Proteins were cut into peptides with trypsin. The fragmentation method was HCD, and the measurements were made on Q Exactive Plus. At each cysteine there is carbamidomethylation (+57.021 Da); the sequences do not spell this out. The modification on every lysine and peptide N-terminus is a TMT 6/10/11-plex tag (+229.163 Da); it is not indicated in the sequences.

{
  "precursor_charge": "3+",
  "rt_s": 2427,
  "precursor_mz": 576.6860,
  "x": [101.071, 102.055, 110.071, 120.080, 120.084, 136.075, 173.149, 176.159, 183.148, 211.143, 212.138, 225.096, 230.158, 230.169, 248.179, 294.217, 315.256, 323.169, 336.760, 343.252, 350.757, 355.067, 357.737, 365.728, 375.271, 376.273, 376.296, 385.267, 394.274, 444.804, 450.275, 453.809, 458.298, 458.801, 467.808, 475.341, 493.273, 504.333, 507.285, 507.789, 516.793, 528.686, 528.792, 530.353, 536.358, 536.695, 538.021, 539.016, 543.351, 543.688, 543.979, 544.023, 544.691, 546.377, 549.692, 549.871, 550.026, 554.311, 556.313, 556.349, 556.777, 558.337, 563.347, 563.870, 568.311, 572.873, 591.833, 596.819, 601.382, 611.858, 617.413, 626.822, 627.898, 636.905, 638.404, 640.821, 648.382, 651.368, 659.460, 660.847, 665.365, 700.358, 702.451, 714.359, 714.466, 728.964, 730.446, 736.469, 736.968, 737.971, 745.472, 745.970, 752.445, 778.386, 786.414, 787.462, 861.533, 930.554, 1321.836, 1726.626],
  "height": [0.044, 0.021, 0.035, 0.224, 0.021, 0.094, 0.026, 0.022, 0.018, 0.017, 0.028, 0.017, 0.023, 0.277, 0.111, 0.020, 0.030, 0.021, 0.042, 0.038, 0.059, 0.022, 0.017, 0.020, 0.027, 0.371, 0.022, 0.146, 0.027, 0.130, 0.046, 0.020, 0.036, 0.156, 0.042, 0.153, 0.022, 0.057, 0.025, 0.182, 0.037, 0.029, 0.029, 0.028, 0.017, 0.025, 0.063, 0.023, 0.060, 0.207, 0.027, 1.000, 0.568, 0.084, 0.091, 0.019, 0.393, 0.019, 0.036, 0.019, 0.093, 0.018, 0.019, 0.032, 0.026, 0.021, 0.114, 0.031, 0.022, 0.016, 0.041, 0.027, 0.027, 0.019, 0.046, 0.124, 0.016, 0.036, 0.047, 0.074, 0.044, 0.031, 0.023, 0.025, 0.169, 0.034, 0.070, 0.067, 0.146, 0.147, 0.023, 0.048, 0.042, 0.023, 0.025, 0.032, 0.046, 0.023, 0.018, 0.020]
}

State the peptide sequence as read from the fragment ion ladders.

Precursor m/z 576.6860 at 3+ works out to 1727.036 Da neutral mass.

y fragments, read from the C-terminus, starting with one water and one proton (19.018):
y1 376.273: +357.255 = K(+229.16)
y2 504.333: +128.060 = Q
y3 617.413: +113.080 = L/I
y4 714.466: +97.053 = P
y5 861.533: +147.067 = F
Delta mass, final y ion to intact peptide (MH+): 866.51 = a gap, not read here

The steps fix [gap 866.51]FPLQK, where a mass stands for residues that they leave open. Mass does not tell L from I, so L stands for either.

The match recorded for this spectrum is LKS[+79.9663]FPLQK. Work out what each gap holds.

[+229.1629]-LK[+229.1629]S[+79.9663] accounts for the 866.51 gap (calc. 866.503).
The whole peptide comes to 1727.036 Da, against 1727.036 measured.

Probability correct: 99%
Peak identities:
* 376.273 = y1
* 504.333 = y2
* 617.413 = y3
* 714.466 = y4
* 357.737 = y4^2+
* 861.533 = y5
* 343.252 = b1
* 350.757 = b2^2+
* 507.789 = b4^2+
* 556.313 = b5^2+
* 930.554 = y6-H3PO4
* 385.267 = b3-H3PO4^2+
* 458.801 = b4-H3PO4^2+
* 563.870 = b6-H3PO4^2+
* 627.898 = b7-H3PO4^2+
* 315.256 = a1
* 544.023 = prec-H3PO4^3+
* 101.071 = imm. Q
* 120.080 = imm. F
* 230.169 = intact tag